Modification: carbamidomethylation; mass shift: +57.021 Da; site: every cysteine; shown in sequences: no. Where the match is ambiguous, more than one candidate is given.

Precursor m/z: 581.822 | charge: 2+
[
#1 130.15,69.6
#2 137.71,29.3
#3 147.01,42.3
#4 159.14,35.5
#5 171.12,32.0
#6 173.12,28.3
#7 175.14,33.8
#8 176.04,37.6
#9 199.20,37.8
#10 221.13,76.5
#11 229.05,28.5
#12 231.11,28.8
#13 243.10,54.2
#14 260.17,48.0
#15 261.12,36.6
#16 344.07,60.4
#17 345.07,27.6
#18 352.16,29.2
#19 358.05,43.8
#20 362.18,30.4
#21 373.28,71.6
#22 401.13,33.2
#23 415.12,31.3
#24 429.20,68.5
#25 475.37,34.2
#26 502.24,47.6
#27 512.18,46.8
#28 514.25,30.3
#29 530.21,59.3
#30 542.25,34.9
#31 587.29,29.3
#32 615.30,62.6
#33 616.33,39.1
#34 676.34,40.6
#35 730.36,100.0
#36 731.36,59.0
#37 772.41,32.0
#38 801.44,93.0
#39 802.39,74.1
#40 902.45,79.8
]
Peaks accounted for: y1 = 147.01, y2 = 260.17, y3 = 373.28, y4 = 502.24, y5 = 615.30, y6 = 730.36, y7 = 801.44, y7^2 = 401.13, y8 = 902.45, b3 = 362.18, b2-H2O = 243.10, b3-H2O = 344.07, b4-H2O = 415.12, y6 M+1 = 731.36
Shortlist:
  [Acetyl]-AFTADLEIIK (99%)
Modifications: acetylation on the N-terminus; Elemental formula: C54H87N11O17; Monoisotopic mass: 1161.6281 Da; Explained intensity: 43%; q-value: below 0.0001; Protein match: Anti-sigma factor antagonist (Tery_5015, Q10UZ7); Species: Trichodesmium erythraeum; Measured neutral mass: 1161.629 Da; Order not shown by the fragments: A1-F2

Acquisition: Material from Trichodesmium erythraeum IMS101 was analysed. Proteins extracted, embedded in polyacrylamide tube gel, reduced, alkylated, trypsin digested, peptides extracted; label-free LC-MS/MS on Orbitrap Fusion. Experimental condition: strain: IMS101. Proteolysis: trypsin. Recorded on Orbitrap Fusion. Fragment tolerance: 0.5 m/z.